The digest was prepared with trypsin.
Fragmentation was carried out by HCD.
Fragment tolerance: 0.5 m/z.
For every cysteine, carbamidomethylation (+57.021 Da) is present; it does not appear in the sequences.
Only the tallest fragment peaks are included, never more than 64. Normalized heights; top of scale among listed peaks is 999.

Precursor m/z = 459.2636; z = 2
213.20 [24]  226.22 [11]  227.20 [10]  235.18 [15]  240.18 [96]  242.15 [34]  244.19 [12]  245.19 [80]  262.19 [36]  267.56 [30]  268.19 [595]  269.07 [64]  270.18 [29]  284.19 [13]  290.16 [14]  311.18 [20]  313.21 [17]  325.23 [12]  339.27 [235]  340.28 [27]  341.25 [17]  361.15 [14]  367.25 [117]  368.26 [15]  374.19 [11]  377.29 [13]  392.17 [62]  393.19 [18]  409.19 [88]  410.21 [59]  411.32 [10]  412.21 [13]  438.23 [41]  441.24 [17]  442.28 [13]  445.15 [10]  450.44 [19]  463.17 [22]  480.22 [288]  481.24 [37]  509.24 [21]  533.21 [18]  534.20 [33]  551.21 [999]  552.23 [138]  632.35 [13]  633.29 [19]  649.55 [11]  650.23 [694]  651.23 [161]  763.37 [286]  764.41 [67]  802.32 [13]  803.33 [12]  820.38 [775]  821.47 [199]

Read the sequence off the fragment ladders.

The 2+ precursor at m/z 459.2636 corresponds to a neutral mass of 916.513 Da.

y series, read from the C-terminus, beginning at water plus a proton (19.018):
y2 262.19: +243.17 = tentatively D + K/Q, or E + N, or G + W, or R + S, order unknown
y3 409.19: +147.00 = F
y4 480.22: +71.03 = A
y5 551.21: +70.99 = A
y6 650.23: +99.02 = V
y7 763.37: +113.14 = L/I
y8 820.38: +57.01 = G
Subtracting the last y ion from MH+: 97.14 = P

b ladder, starting at 1.007 for a proton, read from the N-terminus:
b(n) 268.19: +267.18 = a stretch of undetermined residues
b(n) 367.25: +99.06 = V
b(n) 438.23: +70.98 = A
b(n) 509.24: +71.01 = A
Step from the last b ion to MH+ less water: 390.27 = a stretch of undetermined residues

The steps fix PGLVAAF<gap 243.17>, where a mass stands for residues that they leave open. Read L as L or I.

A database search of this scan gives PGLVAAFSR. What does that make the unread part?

The gap of 243.17 is SR, calculated 243.133.
The peptide's calculated mass is 916.513 Da.

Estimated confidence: 0.99
Assignments: 262.19 is y2, 409.19 is y3, 480.22 is y4, 551.21 is y5, 650.23 is y6, 763.37 is y7, 820.38 is y8, 268.19 is b3, 367.25 is b4, 438.23 is b5, 509.24 is b6, 392.17 is y3-NH3, 463.17 is y4-NH3, 534.20 is y5-NH3, 240.18 is a3, 339.27 is a4, 368.26 is b4 M+1, 393.19 is y3-NH3 M+1, 552.23 is y5 M+1, 651.23 is y6 M+1, 764.41 is y7 M+1, 821.47 is y8 M+1